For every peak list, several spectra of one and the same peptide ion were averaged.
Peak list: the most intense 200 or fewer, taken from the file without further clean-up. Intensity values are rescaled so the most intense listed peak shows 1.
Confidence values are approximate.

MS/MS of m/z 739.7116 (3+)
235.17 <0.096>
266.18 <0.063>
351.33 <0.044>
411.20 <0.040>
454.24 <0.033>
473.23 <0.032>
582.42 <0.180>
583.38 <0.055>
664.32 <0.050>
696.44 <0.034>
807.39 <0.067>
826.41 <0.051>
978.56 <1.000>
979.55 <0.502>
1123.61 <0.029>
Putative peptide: YAEIASGDLGYVPDALGC(cam)VL(+6)K (0.90)
Modified residues: carbamidomethylation on C18 and a heavy SILAC label on L20; Elemental formula: C93[13C]6H155N23O32S; Monoisotopic mass: 2216.1131 Da; Cleavages seen: 5 of 20; Protein: UPF0253 protein YaeP (yaeP, P0A8K5); Protein positions: 12-32; Order not shown by the fragments: Y1-A2, E3-D8, L9-V12, P13-L16, G17-V19, L20-K21
Fragment annotation:
266.18,y2
582.42,y5
978.56,y9
235.17,b2
807.39,b8
826.41,y16-H2O 2+
664.32,a7
583.38,y5 iso1
979.55,y9 iso1

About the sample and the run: Taxonomy: Escherichia coli. Ion dissociation was performed by HCD. Fragments were measured at unit resolution, so match them within 0.5 m/z.